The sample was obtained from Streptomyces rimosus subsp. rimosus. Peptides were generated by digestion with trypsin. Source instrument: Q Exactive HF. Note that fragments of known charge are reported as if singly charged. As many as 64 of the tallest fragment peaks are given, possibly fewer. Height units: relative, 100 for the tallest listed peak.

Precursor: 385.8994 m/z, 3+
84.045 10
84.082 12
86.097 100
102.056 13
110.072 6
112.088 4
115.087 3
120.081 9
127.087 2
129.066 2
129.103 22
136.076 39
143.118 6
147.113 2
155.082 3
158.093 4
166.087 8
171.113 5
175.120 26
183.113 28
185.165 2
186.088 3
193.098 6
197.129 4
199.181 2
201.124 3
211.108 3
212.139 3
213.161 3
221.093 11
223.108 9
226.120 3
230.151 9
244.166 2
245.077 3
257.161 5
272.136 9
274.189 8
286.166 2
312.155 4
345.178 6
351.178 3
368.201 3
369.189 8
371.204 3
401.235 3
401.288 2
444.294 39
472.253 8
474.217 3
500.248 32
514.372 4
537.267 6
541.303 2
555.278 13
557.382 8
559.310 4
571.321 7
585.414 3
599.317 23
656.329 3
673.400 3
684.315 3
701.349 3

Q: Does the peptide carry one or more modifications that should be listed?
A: No reportable modification.

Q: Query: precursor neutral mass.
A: With 1.00728 as the proton mass, (m/z − 1.00728) × 3 = 1154.676 Da.

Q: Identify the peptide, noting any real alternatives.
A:
#1 VRDEVLGIVR	0.99

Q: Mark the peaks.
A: {"immonium E-H2O": 84.045, "immonium L/I": 86.097, "immonium E": 102.056, "immonium R-NH3": 112.088, "internal-LG-CO": 143.118, "y1-NH3": 158.093, "internal-LG": 171.113, "y1": 175.120, "internal-VL-CO": 185.165, "internal-VL": 213.161, "internal-DE": 245.077, "y2-NH3": 257.161, "internal-RD": 272.136, "y2": 274.189, "b3": 371.204, "y4": 444.294, "a4": 472.253, "b4": 500.248, "y5": 557.382, "a5": 571.321, "b5": 599.317}

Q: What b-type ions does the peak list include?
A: b3, b4 and b5.

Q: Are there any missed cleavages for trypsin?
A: The peptide has 1, after R2.

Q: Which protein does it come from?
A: Phosphomannomutase/phosphoglucomutase (algC, A0ABY3Z534), residues 442 to 451.